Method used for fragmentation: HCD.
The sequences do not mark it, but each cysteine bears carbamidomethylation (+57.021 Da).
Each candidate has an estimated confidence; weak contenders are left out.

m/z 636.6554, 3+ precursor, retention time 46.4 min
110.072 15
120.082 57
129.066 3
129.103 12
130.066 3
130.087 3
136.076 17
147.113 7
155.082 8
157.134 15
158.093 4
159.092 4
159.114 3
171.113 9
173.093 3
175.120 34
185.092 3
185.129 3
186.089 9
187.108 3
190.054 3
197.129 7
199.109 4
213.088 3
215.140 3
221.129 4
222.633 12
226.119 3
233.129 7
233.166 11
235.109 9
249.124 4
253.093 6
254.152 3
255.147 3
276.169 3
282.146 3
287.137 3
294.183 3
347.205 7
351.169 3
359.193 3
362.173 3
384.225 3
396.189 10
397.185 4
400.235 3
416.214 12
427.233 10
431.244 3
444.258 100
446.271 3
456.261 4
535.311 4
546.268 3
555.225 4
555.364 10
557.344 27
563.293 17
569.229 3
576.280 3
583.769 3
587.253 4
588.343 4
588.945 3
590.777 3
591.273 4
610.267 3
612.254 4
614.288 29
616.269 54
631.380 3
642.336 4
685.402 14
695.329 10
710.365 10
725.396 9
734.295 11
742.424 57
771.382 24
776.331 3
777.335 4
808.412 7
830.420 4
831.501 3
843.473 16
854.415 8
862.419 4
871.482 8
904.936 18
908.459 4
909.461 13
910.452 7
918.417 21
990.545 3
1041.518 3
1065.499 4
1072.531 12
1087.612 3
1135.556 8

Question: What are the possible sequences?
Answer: ALDRWEM(ox)FTGQLPATR
Match probability: 99%

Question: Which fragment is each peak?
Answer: y1+ +R 175.120, y2+ +T 276.169, y3+ +A 347.205, y4+ +P 444.258, y4++ 222.633, y5+ +L 557.344, y6+ +Q 685.402, y7+ +G 742.424, y8+ +T 843.473, y9+ +F 990.545, y14++ 862.419, b2+ +AL 185.129, b4+ +DR 456.261, b5+ +W 642.336, b6+ +E 771.382, b7+ +M(ox) 918.417, b9++ +FT 583.769, y1-NH3+ 158.093, y4-NH3+ 427.233, y7-NH3+ 725.396, y14-CH4SO++ 830.420, y15-NH3++ 910.452, b3-H2O+ 282.146, b7-CH4SO+ 854.415, a2+ 157.134, internal-AT-H2O 155.082, internal-AT 173.093, internal-GQ 186.089, internal-FT-CO 221.129, internal-FT 249.124, internal-TGQ 287.137, F immonium 120.082, W immonium 159.092

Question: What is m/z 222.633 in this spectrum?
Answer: Identity of m/z 222.633: y4++ - the last 4 residues (PATR), charge 2+.

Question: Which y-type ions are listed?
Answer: y1, y2, y3, y4, y5, y6, y7, y8, y9 and y14.

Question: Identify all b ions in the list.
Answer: b2, b4, b5, b6, b7 and b9.